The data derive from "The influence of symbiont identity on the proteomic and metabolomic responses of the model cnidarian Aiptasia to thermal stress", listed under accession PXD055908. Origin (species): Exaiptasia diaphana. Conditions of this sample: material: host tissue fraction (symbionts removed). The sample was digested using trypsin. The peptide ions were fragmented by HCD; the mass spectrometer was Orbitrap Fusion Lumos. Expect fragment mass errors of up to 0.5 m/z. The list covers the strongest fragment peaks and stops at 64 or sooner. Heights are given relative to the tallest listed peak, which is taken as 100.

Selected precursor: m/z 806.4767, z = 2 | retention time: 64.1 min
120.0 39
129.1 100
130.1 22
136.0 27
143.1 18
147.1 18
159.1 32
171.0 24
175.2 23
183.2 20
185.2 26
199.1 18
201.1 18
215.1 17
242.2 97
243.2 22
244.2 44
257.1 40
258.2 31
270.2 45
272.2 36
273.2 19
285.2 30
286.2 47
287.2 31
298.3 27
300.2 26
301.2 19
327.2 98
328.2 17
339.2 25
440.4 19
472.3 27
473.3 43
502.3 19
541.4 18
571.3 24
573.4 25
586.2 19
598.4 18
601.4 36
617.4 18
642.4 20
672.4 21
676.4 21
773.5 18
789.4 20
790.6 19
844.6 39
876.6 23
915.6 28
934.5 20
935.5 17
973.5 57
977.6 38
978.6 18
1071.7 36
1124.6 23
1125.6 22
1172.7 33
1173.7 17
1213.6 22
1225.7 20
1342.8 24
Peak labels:
| m/z | ion |
|---|---|
| 147.1 | y1 +K |
| 244.2 | y2 +P |
| 844.6 | y8 |
| 915.6 | y9 +A |
| 1071.7 | y11 +GV |
| 1172.7 | y12 +T |
| 1342.8 | y14 +GL |
| 270.2 | b2 +[Carbamidomethyl]-VL |
| 327.2 | b3 +G |
| 440.4 | b4 +L |
| 541.4 | b5 +T |
| 598.4 | b6 +G |
| 617.4 | y6-NH3 |
| 129.1 | a1 |
| 242.2 | a2 |
| 136.0 | imm. Y |
| 1173.7 | y12+i |
Likeliest peptide: [Carbamidomethyl]-VLGLTGVAPIGAYVPK - 70%
Neutral mass: 1610.939 Da